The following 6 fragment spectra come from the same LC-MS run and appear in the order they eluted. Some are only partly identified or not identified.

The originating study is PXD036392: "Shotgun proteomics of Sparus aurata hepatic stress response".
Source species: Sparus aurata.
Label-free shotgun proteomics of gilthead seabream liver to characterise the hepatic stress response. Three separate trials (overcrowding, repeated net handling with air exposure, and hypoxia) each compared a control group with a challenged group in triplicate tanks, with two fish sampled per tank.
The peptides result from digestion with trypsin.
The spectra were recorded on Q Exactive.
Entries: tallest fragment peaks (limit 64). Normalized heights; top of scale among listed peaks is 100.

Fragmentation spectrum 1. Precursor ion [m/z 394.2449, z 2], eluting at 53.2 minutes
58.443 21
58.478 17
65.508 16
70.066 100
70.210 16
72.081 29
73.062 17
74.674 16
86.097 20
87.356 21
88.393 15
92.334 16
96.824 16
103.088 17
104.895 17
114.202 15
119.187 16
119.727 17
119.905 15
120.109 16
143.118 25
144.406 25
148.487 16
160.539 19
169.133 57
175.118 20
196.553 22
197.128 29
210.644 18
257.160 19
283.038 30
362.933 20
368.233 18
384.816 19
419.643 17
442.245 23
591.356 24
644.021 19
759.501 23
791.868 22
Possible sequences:
1. VPVVAFR: medium
Peak assignments:
- 70.066: P immonium
- 169.133: a(2)
- 197.128: b(2)
- 72.081: V immonium
- 591.356: y(5)
- 175.118: y(1)

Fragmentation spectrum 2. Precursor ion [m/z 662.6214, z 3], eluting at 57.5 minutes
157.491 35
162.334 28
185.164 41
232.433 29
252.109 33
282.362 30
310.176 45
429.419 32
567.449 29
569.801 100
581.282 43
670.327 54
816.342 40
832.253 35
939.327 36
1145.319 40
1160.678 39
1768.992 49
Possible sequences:
1. NHFTVAQNEEFDEDYK: fairly high
Elemental formula: C87H120N22O32; Calculated mass: 1984.8439 Da; Explained intensity: 29%; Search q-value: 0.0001; Protein: Sulfotransferase (LOC115584909, A0A671VM62)
Peak assignments:
- 670.327: b(6)
- 310.176: y(2)
- 581.282: b(5)-H2O
- 816.342: y(6)
- 252.109: b(2)

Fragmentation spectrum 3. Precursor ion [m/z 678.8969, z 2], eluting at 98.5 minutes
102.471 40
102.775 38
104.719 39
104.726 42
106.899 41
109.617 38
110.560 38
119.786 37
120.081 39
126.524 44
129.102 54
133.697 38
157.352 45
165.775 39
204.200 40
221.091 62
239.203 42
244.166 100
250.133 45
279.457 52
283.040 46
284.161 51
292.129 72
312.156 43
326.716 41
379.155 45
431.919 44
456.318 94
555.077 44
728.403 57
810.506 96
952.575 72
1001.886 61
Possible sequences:
1. GYAIAAPLGSPLVK: fairly high
Elemental formula: C64H105N15O17; Calculated mass: 1355.7813 Da; Explained intensity: 27%; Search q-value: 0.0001; Protein: Glutamate receptor (si:ch211-251b21.1, A0A671XX64)
Peak assignments:
- 810.506: y(8)
- 456.318: y(4)
- 952.575: y(10)
- 292.129: b(3)
- 221.091: b(2)
- 129.102: y(1)-H2O

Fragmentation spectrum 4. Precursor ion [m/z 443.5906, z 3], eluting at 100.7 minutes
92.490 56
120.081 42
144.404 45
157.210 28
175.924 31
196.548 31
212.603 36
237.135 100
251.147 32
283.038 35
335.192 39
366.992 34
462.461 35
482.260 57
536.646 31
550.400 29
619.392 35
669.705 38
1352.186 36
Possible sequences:
1. VHLVGIDIFTSK: fairly high
Elemental formula: C62H101N15O17; Calculated mass: 1327.7500 Da; Explained intensity: 35%; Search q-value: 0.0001; Protein: Eukaryotic translation initiation factor 5A (eif5a2, A0A671YVD4)
Peak assignments:
- 237.135: b(2)
- 482.260: y(4)
- 120.081: F immonium
- 335.192: y(3)
- 619.392: b(6)

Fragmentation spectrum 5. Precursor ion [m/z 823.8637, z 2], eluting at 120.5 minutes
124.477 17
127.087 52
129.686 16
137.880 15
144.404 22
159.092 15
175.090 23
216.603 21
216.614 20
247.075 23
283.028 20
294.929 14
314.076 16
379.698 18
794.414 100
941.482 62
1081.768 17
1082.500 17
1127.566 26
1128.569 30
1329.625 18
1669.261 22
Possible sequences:
1. AMDSDWFGQTYLGR: fairly high
Elemental formula: C73H103N19O23S; Calculated mass: 1645.7195 Da; Explained intensity: 51%; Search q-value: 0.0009; Protein: Trifunctional enzyme subunit beta, mitochondrial (HADHB, A0A671VLM2)
Peak assignments:
- 794.414: y(7)
- 941.482: y(8)
- 1128.569: y(9) M+1
- 1127.566: y(9)
- 247.075: MD internal
- 175.090: a(2)
- 1329.625: y(11)
- 159.092: W immonium

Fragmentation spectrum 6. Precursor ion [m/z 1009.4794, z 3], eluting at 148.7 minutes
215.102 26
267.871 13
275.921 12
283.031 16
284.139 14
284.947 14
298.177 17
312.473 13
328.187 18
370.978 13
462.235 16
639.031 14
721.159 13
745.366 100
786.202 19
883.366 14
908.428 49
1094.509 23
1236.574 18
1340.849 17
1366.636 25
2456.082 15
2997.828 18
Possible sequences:
1. DVISPLPDSYSPQYVEAAWYPWWEK: fairly high
Elemental formula: C146H196N30O41; Calculated mass: 3025.4174 Da; Explained intensity: 56%; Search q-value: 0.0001; Protein: Valine--tRNA ligase (VARS1, A0A671YKS2)
Peak assignments:
- 745.366: y(5)
- 908.428: y(6)
- 215.102: b(2)
- 1094.509: y(7)
- 1236.574: y(9)
- 328.187: b(3)
- 298.177: ISP internal
- 462.235: y(3)
- 284.139: PW internal